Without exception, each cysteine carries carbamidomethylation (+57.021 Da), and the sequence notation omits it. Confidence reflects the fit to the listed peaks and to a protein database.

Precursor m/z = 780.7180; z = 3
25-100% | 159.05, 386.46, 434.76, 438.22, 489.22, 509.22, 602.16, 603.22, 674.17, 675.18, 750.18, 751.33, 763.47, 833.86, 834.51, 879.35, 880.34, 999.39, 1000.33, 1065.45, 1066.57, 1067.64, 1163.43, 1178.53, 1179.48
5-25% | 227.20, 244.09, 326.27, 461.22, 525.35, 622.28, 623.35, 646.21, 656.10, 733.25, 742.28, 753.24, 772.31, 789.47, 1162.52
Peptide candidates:
1) LM[+15.9949]DQVAPPMYIWEQLASGFK: 99%
Modified residues: oxidation on M2
Molecular formula: C108H162N24O30S2
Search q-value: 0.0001
Species: Homo sapiens
Order taken from the database: L1-V5, S17-K20
Peak labels:
imm(W)	159.05
b8++	434.76
y4	438.22
y5	509.22
b5	603.22
y6	622.28
a6	646.21
b6	674.17
b6 isotope	675.18
y7-NH3	733.25
y7	750.18
y7 isotope	751.33
b7-H2O	753.24
y14++	833.86
y8	879.35
b9	999.39
y9	1065.45
y9 isotope	1066.57
b10	1162.52
y10	1178.53

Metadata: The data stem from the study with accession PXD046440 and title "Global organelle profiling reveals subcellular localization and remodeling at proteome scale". Species in the dataset: Homo sapiens and Human coronavirus OC43. The peptides result from digestion with trypsin. Instrument: Orbitrap Fusion Lumos (fragmentation by HCD). Fragment tolerance: 0.5 m/z.